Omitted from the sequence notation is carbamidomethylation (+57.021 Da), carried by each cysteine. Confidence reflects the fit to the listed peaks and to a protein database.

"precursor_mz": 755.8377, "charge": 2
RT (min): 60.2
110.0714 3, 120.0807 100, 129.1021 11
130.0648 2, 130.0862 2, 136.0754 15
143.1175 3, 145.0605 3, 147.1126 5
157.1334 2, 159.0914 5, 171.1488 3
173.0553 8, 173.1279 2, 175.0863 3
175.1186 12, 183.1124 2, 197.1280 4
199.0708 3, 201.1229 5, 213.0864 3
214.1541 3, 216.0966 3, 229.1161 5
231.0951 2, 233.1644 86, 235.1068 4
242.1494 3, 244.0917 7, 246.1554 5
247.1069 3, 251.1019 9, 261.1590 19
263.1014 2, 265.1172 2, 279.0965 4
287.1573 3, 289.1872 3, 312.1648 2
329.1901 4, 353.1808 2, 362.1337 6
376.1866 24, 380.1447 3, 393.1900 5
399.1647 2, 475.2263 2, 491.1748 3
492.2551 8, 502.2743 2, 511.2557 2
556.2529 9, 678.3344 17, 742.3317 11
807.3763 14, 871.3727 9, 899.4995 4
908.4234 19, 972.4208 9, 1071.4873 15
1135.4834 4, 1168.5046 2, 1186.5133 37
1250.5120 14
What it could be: {"FIDYTEWYM[+15.9949]AR": "confident, 99%"}
Calculated monoisotopic mass: 1509.6599 Da
Precursor error: +0.7 ppm
Protein match: Uncharacterized protein (PHATR_46917, B5Y470)
Residues: 104-114
Taxon: Phaeodactylum tricornutum
Stretches of unproven order: F1-I2
Fragment assignments: {"120.0807": "imm F", "233.1644": "a2", "1186.5133": "y9-CH4SO", "376.1866": "b3", "908.4234": "y7-CH4SO", "261.1590": "b2", "678.3344": "y5-CH4SO", "136.0754": "imm Y", "1071.4873": "y8-CH4SO", "807.3763": "y6-CH4SO", "1250.5120": "y9", "175.1186": "y1", "742.3317": "y5", "972.4208": "y7", "251.1019": "internal-DY-CO", "871.3727": "y6", "556.2529": "y4", "492.2551": "y4-CH4SO", "362.1337": "internal-DYT-H2O", "201.1229": "internal-ID-CO", "246.1554": "y2", "159.0914": "imm W", "393.1900": "y3", "229.1161": "internal-ID", "279.0965": "internal-DY", "1135.4834": "y8", "329.1901": "y3-CH4SO", "380.1447": "internal-DYT", "247.1069": "internal-YT-H2O", "213.0864": "internal-TE-H2O", "231.0951": "internal-TE", "265.1172": "internal-YT"}

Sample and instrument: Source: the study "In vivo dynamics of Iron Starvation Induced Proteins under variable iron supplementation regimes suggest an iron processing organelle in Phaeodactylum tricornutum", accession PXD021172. The origin of the sample is Phaeodactylum tricornutum. Recorded for this sample: material: cells. The peptides result from digestion with trypsin. The mass spectrometer was Q Exactive Plus.